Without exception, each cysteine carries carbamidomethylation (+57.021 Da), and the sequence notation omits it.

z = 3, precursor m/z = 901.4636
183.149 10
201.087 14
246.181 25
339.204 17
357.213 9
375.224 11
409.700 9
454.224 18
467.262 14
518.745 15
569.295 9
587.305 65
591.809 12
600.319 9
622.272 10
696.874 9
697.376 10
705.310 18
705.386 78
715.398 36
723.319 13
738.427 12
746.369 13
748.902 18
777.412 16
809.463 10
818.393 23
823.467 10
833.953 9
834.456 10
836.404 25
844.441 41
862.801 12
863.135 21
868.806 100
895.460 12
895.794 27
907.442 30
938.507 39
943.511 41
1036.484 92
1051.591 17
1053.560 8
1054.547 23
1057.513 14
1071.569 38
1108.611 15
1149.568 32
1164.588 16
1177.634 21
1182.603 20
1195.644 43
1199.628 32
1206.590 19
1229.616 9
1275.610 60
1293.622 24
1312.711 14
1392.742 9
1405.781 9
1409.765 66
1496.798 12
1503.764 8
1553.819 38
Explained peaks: y2 = 246.181, y3 = 375.224, y5 = 587.305, y6 = 715.398, y7 = 844.441, y8 = 943.511, y9 = 1071.569, y10 = 1199.628, y10 2+ = 600.319, y11 = 1312.711, y12 = 1409.765, y12 2+ = 705.386, y13 = 1496.798, y13 2+ = 748.902, y14 = 1553.819, y14 2+ = 777.412, y15 2+ = 833.953, b5 = 622.272, b6 = 723.319, b7 = 836.404, b8 = 907.442, b8 2+ = 454.224, b9 = 1036.484, b9 2+ = 518.745, b10 = 1149.568, b11 = 1206.590, b12 = 1293.622, b14 = 1503.764, b21 2+ = 1164.588, y3-H2O = 357.213, y5-H2O = 569.295, y9-H2O = 1053.560, y9-NH3 = 1054.547, y10-NH3 = 1182.603, y10-NH3 2+ = 591.809, y12-NH3 = 1392.742, y12-NH3 2+ = 696.874, b6-H2O = 705.310, b7-H3PO4 = 738.427, b7-H2O = 818.393, b7-H2O 2+ = 409.700, b8-H3PO4 = 809.463, b9-H3PO4 = 938.507, b10-H3PO4 = 1051.591, b11-H3PO4 = 1108.611, b12-H3PO4 = 1195.644, b12-H2O = 1275.610, b14-H3PO4 = 1405.781, precursor-H3PO4 3+ = 868.806, precursor-H2O 3+ = 895.460, precursor-NH3 3+ = 895.794, int. AE = 201.087, int. PLQ = 339.204, int. PLQQ = 467.262, y12-NH3 2+ M+1 = 697.376, y15 2+ M+1 = 834.456
Putative peptide: RIS[+79.9663]NATIAEIGSPLQQVEKPDEVK - 0.99
Calculated mass: 2701.3688 Da | Explained intensity: 93% | Backbone bonds with an ion: 17 of 23 | Precursor neutral mass: 2701.369 Da | Order taken from the database: R1-A5, P20-D21, V23-K24

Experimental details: The study covers Saccharomyces cerevisiae and Homo sapiens. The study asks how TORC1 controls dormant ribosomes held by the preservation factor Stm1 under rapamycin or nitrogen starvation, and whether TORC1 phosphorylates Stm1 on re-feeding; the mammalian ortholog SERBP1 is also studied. The instrument was Orbitrap Fusion Lumos.